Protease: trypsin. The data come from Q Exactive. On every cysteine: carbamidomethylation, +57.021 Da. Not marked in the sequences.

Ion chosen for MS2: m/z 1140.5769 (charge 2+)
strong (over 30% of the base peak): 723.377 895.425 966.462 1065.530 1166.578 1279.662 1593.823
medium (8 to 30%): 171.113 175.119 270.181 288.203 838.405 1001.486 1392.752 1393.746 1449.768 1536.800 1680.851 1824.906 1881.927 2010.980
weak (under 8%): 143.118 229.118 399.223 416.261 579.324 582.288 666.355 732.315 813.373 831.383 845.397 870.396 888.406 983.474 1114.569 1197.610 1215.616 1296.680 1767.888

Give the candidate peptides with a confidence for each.
1. AVVEGGSSGSGLLTVAGDGSYQLR, 99%

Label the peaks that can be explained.
966.462 y9; 1166.578 y11; 895.425 y8; 723.377 y6; 1279.662 y12; 1065.530 y10; 1593.823 y16; 1449.768 y14; 1680.851 y17; 1536.800 y15; 1881.927 y20; 171.113 b2; 1001.486 b12; 1824.906 y19; 1393.746 y13 M+1; 270.181 b3; 175.119 y1; 838.405 y7; 1392.752 y13; 2010.980 y21; 288.203 y2; 1114.569 b13; 143.118 a2; 983.474 b12-H2O; 416.261 y3; 1296.680 b15-H2O; 399.223 b4; 813.373 b10-H2O; 579.324 y4; 831.383 b10; 229.118 int(VE); 1767.888 y18; 666.355 y5; 582.288 b7-H2O; 1215.616 b14; 888.406 b11; 870.396 b11-H2O; 1197.610 b14-H2O

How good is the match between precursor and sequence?
Theoretical m/z = 1140.5770, thus error = 0.0 ppm.